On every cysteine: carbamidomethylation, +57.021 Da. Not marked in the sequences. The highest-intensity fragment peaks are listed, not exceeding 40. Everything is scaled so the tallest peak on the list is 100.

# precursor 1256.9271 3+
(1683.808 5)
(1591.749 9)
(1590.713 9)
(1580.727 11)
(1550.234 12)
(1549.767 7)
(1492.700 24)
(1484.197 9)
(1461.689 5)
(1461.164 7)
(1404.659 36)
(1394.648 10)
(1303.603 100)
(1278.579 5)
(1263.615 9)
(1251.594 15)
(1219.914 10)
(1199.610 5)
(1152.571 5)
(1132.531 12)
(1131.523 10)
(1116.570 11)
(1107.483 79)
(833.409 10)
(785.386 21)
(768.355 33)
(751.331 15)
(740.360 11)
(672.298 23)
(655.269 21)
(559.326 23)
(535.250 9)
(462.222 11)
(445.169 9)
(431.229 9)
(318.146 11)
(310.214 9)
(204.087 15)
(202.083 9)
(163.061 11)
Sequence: NSNENLLPGYLKPETMVM[Oxidation]MWTPVPNTEMSWDK
Estimated probability: 0.35
Lower-ranked matches: NSNENLLPGYLKPETM[Oxidation]VMMWTPVPNTEMSWDK - 0.30; NSNENLLPGYLKPETMVMM[Oxidation]WTPVPNTEMSWDK - 0.25
The doubt is over which residue is modified.
Source protein: Serine beta-lactamase-like protein LACTB, mitochondrial (LACTB, P83111); Protein positions: 425-456
Fragment assignments under the best match:
ion	m/z
y11	1303.603
y9	1107.483
y12	1404.659
b7-NH3	768.355
y25++	1492.700
internal PGYLK	559.326
b6	672.298
b6-NH3	655.269
b7	785.386
internal PGY	318.146
b2	202.083
y25-NH3++	1484.197
y13	1590.713
b4	445.169
y4	535.250
internal LPGY	431.229

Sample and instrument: The sample material stems from Homo sapiens. The enzyme used for digestion was trypsin. Fragmented by HCD.